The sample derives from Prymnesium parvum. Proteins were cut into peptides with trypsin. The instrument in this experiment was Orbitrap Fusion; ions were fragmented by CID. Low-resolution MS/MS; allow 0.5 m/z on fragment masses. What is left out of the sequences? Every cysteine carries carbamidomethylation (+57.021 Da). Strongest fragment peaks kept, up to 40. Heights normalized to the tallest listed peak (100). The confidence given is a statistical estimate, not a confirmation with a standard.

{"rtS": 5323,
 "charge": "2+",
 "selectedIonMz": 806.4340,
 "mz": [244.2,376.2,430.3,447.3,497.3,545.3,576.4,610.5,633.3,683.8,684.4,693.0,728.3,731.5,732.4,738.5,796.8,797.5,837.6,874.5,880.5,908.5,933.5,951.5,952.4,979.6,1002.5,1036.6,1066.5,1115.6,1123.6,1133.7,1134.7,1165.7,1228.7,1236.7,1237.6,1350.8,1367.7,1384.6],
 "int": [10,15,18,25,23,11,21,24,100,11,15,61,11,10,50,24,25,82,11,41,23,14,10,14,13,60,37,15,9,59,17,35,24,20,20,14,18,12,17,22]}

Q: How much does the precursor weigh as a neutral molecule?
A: That works out to 1610.853 Da: (m/z − 1.00728) × 2.

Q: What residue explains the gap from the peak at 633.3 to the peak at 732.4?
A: Gap: 99.1 | Match: valine (V) | Residue mass: 99.1

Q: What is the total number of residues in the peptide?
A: Residues: 16.

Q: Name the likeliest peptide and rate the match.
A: LAAQILQAAVGEANDK (99%)

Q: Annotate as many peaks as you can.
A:
  633.3 y6
  797.5 p-H2O^2+
  979.6 b10
  1115.6 y11
  732.4 y7
  874.5 y9
  1002.5 y10
  447.3 y4
  610.5 b6
  738.5 b7
  497.3 b5
  880.5 b9
  576.4 y5
  1165.7 b12
  1228.7 y12
  430.3 y4-NH3
  376.2 y3
  1036.6 b11
  1236.7 b13
  1350.8 b14
  244.2 y2-H2O

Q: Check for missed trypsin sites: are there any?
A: It has none.